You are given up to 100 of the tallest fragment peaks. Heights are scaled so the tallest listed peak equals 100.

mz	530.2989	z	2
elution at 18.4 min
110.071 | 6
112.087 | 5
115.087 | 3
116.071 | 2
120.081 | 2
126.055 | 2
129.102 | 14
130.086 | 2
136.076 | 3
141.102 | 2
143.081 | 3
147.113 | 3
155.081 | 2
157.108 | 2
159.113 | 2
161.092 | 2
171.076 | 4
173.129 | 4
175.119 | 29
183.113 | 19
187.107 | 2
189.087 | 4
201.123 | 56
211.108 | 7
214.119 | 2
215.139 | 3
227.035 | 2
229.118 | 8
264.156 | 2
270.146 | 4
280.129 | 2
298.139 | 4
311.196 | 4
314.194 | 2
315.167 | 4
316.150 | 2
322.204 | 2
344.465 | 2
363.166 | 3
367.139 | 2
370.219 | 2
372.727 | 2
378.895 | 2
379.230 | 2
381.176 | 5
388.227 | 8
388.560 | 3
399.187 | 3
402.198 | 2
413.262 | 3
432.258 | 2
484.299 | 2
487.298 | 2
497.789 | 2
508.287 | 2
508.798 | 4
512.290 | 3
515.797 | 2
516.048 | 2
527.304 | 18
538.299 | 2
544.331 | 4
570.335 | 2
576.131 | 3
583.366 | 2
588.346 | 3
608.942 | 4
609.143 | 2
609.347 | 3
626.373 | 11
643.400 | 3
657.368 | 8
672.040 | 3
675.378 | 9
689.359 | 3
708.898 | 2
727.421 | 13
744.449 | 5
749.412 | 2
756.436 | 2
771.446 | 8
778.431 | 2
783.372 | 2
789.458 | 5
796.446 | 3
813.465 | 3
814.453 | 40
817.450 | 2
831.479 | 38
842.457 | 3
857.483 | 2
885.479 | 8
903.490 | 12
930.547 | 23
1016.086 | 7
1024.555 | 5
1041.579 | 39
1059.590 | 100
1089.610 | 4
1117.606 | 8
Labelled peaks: immonium R-NH3 112.087, y1-H2O 157.108, int(VS-CO) 159.113, int(ST-CO) 161.092, int(ST-H2O) 171.076, y1 175.119, int(VS) 187.107, int(ST) 189.087, a2 201.123, b2-H2O 211.108, int(VN) 214.119, b2 229.118, y4-NH3++ 264.156, b3-H2O 298.139, y2-NH3 314.194, int(TVN) 315.167, b3 316.150, y5++ 322.204, int(NVR) 370.219, y6++ 372.727, b4-H2O 399.187, int(STVN) 402.198, y3-NH3 413.262, y4-NH3 527.304, y4 544.331, y5-NH3 626.373, y5 643.400, y6-NH3 727.421, y6 744.449, y7-H2O 813.465, y7-NH3 814.453, y7 831.479, a8 857.483, b8 885.479, y8 930.547, p 1059.590
First choice: EVSTVNVRR 0.99
Modifications: none
Chemical formula: C43H78N16O15
Precursor mass error: -0.0 ppm
Bond coverage: 6 of 8
Protein's organism: Homo sapiens
Precursor neutral mass: 1058.583 Da
Order not shown by the fragments: N6-R8

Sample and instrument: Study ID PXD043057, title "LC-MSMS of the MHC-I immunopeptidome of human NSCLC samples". Organism of origin: Homo sapiens. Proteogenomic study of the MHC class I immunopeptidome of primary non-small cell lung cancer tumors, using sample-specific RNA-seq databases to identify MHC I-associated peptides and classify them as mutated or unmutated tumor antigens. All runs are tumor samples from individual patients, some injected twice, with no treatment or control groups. Experimental condition: material: lung tumor tissue; clinical group: non-small cell lung carcinoma; extract: MHC class I immunoprecipitation (W6/32), eluted peptides. No protease was used to prepare these peptides. Source instrument: orbitrap.